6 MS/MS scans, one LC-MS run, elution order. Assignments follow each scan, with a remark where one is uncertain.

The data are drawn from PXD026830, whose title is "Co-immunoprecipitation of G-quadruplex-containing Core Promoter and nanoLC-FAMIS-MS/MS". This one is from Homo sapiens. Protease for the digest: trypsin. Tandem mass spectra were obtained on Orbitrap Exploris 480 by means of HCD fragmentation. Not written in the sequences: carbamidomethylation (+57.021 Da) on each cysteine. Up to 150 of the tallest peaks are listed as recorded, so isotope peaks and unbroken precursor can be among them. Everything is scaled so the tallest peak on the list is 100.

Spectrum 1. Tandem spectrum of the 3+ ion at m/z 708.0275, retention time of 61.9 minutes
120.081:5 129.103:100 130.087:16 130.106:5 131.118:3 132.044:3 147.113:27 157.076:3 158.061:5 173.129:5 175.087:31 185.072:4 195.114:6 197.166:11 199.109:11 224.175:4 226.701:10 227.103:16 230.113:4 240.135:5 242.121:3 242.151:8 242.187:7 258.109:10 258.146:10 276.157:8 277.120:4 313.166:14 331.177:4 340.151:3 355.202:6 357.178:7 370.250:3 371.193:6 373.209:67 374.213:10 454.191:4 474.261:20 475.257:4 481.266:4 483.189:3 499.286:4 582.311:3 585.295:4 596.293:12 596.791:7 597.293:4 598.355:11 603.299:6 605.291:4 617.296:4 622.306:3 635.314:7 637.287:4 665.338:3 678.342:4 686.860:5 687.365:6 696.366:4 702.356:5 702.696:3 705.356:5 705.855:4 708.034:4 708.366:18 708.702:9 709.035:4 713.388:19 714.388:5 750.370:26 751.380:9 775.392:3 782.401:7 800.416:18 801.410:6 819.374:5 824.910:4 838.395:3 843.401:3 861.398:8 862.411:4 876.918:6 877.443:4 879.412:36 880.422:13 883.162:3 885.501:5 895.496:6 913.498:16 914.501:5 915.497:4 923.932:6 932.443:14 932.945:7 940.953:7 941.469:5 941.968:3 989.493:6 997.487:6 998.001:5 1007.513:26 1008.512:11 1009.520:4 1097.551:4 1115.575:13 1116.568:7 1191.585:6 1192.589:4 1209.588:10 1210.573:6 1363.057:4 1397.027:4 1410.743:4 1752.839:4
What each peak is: 129.103 is y1-H2O; 373.209 is y3; 879.412 is y7; 147.113 is y1; 1007.513 is y8; 750.370 is y6; 474.261 is y4; 713.388 is b6; 800.416 is b7; 130.087 is y1-NH3; 913.498 is b8; 227.103 is int. PE; 932.443 is y15-NH3++; 880.422 is y7 isotope; 1115.575 is b9; 596.293 is y9-H2O++; 199.109 is int. TP; 1008.512 is y8 isotope; 598.355 is b5; 374.213 is y3 isotope; 258.146 is y2-H2O; 258.109 is int. QE; 1209.588 is y9; 861.398 is y7-H2O; 276.157 is y2; 242.151 is int. LQ; 242.187 is b2; 932.945 is y15-NH3++ isotope; 596.791 is y9-H2O++ isotope; 782.401 is b7-H2O; 940.953 is y15++; 357.178 is int. QEV; 371.193 is int. LQE; 355.202 is y3-H2O; 1191.585 is y9-H2O; 997.487 is y16++; 603.299 is y5; 687.365 is b11++ isotope; 895.496 is b8-H2O; 876.918 is y14++; 989.493 is y8-H2O; 705.356 is y11++; 914.501 is b8 isotope; 702.356 is parent-NH3+++; 885.501 is a8; 686.860 is b11++; 120.081 is Imm-F; 130.106 is y1-H2O isotope; 714.388 is b6 isotope; 585.295 is y5-H2O; 230.113 is int. QE-CO; 824.910 is b13++; 705.855 is y11++ isotope; 696.366 is b6-NH3; 224.175 is b2-H2O; 708.034 is parent+++; 499.286 is b4; 597.293 is y9-H2O++ 2nd isotope; 1192.589 is y9-H2O isotope; 331.177 is int. W[Oxidation]K; 605.291 is y9++; 277.120 is int. EF; 1097.551 is b9-H2O; 1752.839 is y14; 1009.520 is y8 2nd isotope; 915.497 is b8 2nd isotope; 678.342 is b11-NH3++; 702.696 is parent-NH3+++ isotope; 370.250 is b3
Match: KLQEVDSLW[Oxidation]KEFETPEK
Confidence in the match: 0.90
PTMs: oxidation on W9
Stretches of unproven order: none

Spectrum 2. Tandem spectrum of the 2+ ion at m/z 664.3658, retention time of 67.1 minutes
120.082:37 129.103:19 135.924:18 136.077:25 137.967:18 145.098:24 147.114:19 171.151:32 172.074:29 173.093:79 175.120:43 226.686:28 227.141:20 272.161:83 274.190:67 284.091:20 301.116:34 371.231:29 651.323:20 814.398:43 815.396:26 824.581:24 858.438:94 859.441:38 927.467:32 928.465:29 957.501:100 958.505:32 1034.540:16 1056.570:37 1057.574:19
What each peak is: 957.501 is y9; 858.438 is y8; 272.161 is b3; 173.093 is b2; 274.190 is y2; 175.120 is y1; 859.441 is y8 isotope; 1056.570 is y10; 958.505 is y9 isotope; 371.231 is b4; 145.098 is a2; 1057.574 is y10 isotope
Match: TAVVVGT[Dehydrated]ITDDVR
Confidence in the match: 0.25
Next best: TAVVVGTIT[Dehydrated]DDVR (0.25); TAVVVGTITD[Dehydrated]DVR (0.20); TAVVVGTITDD[Dehydrated]VR (0.20)

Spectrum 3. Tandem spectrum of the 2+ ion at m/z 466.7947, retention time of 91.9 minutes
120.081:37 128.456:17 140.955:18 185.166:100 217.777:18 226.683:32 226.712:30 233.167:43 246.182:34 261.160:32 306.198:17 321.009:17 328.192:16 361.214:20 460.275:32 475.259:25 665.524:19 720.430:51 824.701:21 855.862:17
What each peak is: 185.166 is a2; 720.430 is y6; 233.167 is int. FI-CO; 120.081 is Imm-F; 246.182 is y2; 261.160 is int. FI; 460.275 is y4; 475.259 is int. FIVD; 361.214 is y3
Match: LVFIVDVK
Confidence in the match: 0.98
PTMs: none
Peptide ends: one end was not made by the enzyme
Stretches of unproven order: L1-V2, F3-I4, V7-K8

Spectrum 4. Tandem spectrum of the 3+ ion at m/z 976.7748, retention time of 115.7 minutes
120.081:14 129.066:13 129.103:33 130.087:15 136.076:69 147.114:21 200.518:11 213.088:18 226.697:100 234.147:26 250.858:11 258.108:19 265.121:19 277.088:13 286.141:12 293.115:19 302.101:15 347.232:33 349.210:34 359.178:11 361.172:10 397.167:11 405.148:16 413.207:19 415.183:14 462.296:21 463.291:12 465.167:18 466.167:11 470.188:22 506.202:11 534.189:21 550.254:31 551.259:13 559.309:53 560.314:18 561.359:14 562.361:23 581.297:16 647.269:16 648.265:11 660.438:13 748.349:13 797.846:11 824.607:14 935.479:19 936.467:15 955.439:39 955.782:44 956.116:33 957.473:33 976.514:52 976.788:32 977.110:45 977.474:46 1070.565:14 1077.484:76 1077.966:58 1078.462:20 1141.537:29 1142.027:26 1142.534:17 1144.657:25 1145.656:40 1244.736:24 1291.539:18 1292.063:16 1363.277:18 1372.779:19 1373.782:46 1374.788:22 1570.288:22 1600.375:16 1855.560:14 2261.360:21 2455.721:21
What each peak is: 1077.484 is y18++; 136.076 is Imm-Y; 955.439 is y16++; 129.103 is y1-H2O; 957.473 is y8; 347.232 is y3; 976.788 is parent+++; 1141.537 is y19++; 234.147 is y2; 470.188 is b5-CH4SO; 534.189 is b5; 147.114 is y1; 258.108 is b3; 1291.539 is b22++; 465.167 is int. GEDY; 581.297 is y5; 647.269 is b6; 405.148 is b4; 130.087 is y1-NH3; 302.101 is int. GED; 1070.565 is y9; 120.081 is Imm-F; 129.066 is b2; 466.167 is int. GEDY isotope
Match: AGEM[Oxidation]ELKPFNGEDYTCITFQPDLSK + a sodium ion in place of a proton (+21.982 Da) (site open)
Confidence in the match: 0.90

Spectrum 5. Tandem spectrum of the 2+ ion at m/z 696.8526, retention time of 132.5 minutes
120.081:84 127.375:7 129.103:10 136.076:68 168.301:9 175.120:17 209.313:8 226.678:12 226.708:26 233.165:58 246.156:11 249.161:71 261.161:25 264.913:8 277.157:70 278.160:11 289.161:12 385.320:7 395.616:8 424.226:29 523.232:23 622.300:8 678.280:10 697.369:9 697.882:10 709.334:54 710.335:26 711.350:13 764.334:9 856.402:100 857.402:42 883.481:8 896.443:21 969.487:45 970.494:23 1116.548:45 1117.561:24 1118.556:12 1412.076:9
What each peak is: 856.402 is y7; 120.081 is Imm-F; 249.161 is a2; 277.157 is b2; 136.076 is Imm-Y; 233.165 is int. LF-CO; 709.334 is y6; 969.487 is y8; 1116.548 is y9; 857.402 is y7 isotope; 424.226 is b3; 710.335 is y6 isotope; 261.161 is int. LF; 1117.561 is y9 isotope; 970.494 is y8 isotope; 523.232 is y4; 175.120 is y1; 1118.556 is y9 2nd isotope; 278.160 is b2 isotope; 622.300 is y5
Match: YLFIFSVANM[Dioxidation]R
Confidence in the match: 0.85
PTMs: dioxidation on M10
Stretches of unproven order: Y1-L2, A8-M10

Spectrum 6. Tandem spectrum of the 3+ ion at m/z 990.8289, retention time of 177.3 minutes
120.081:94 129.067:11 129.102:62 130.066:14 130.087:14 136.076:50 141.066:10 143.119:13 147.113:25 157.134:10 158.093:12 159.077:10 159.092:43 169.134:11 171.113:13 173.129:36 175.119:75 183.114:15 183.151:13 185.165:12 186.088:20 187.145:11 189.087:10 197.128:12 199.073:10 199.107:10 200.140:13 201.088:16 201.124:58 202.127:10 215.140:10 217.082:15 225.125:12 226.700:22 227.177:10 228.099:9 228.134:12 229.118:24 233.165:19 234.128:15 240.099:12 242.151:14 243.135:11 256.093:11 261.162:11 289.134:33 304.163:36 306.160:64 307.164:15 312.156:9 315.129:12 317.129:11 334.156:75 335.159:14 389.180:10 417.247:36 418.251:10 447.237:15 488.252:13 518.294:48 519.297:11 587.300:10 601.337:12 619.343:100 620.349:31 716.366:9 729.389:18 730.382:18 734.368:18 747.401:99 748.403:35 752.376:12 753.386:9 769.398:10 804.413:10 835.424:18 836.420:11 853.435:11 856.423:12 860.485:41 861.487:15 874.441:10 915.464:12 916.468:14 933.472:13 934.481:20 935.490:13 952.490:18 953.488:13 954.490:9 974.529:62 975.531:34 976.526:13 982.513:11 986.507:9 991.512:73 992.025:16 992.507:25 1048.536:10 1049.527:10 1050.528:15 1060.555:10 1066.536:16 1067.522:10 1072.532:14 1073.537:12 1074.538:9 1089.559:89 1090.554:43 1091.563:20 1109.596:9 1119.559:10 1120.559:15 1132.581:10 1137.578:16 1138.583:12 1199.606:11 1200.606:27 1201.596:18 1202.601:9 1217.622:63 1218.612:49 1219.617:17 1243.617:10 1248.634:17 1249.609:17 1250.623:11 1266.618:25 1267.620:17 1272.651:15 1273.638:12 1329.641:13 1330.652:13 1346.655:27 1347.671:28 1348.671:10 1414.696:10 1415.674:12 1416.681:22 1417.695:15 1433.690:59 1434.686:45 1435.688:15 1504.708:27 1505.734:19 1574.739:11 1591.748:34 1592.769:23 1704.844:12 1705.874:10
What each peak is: 619.343 is y5; 747.401 is y6; 120.081 is Imm-F; 1089.559 is y9; 334.156 is b2; 175.119 is y1; 306.160 is a2; 1217.622 is y10; 974.529 is y8; 1433.690 is y12; 201.124 is int. TV; 518.294 is y4; 1434.686 is y12 isotope; 159.092 is Imm-W; 1090.554 is y9 isotope; 860.485 is y7; 304.163 is y2; 173.129 is int. TV-CO; 417.247 is y3; 748.403 is y6 isotope; 975.531 is y8 isotope; 1591.748 is y14; 620.349 is y5 isotope; 1346.655 is y11; 1266.618 is b11; 934.481 is b8-H2O; 186.088 is int. NA; 1091.563 is y9 2nd isotope; 233.165 is int. FI-CO; 835.424 is b7-H2O; 952.490 is b8; 734.368 is b6-H2O; 729.389 is y6-H2O; 730.382 is y6-NH3; 1267.620 is b11 isotope; 1137.578 is b10; 201.088 is int. AE; 1066.536 is b9; 307.164 is a2 isotope; 217.082 is int. SE; 1435.688 is y12 2nd isotope; 1120.559 is b10-NH3; 447.237 is b3; 183.114 is int. TV-H2O; 861.487 is y7 isotope; 335.159 is b2 isotope; 1072.532 is y9-NH3; 242.151 is int. LQ; 953.488 is b8 isotope; 143.119 is int. IG-CO; 976.526 is y8 2nd isotope; 935.490 is b8-H2O isotope; 1329.641 is y11-NH3; 1330.652 is y11-NH3 isotope; 171.113 is int. IG; 200.140 is int. NL-CO; 1704.844 is y15; 1415.674 is y12-H2O; 752.376 is b6; 1138.583 is b10 isotope; 228.134 is int. NL; 1073.537 is y9-NH3 isotope; 158.093 is y1-NH3; 197.128 is int. TL-H2O; 225.125 is int. EL-H2O; 315.129 is int. NAE; 601.337 is y5-H2O; 836.420 is b7-H2O isotope; 1199.606 is y10-H2O; 243.135 is int. EL; 187.145 is int. TL-CO; 261.162 is int. FI; 519.297 is y4 isotope; 1574.739 is y14-NH3; 853.435 is b7; 189.087 is int. SE-CO; 159.077 is int. GT; 418.251 is y3 isotope; 215.140 is int. TL; 199.073 is int. SE-H2O; 141.066 is int. GT-H2O; 1119.559 is b10-H2O; 202.127 is int. TV isotope; 1048.536 is b9-H2O; 587.300 is b5-H2O; 753.386 is b6 isotope; 954.490 is b8 2nd isotope; 1074.538 is y9-NH3 2nd isotope
Match: WFIGTFTVNAELSASEQDNLQTTLER
Confidence in the match: 0.90
PTMs: none
Stretches of unproven order: W1-F2, G4-F6, S13-A14